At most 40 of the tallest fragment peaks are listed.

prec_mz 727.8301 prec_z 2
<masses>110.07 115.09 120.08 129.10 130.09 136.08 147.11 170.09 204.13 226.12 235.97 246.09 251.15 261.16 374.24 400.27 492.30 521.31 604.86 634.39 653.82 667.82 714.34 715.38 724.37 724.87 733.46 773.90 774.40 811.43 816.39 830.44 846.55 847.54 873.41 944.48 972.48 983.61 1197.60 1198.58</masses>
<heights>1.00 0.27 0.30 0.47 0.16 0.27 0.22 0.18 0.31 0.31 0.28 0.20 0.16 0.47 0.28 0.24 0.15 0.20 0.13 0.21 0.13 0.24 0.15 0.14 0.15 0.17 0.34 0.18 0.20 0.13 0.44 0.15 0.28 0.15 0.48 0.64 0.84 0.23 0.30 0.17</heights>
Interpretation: NMDMFTWEPRK (possible, 50%)
Measured neutral mass: 1453.646 Da
Peak identities:
120.08	immonium F
129.10	y1-18
130.09	y1-17
147.11	y1
246.09	b2
400.27	y3
715.38	y5

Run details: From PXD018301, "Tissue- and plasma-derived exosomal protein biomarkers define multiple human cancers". The study's record names Homo sapiens and Mus musculus. For digestion, trypsin was used. Fragmented by HCD.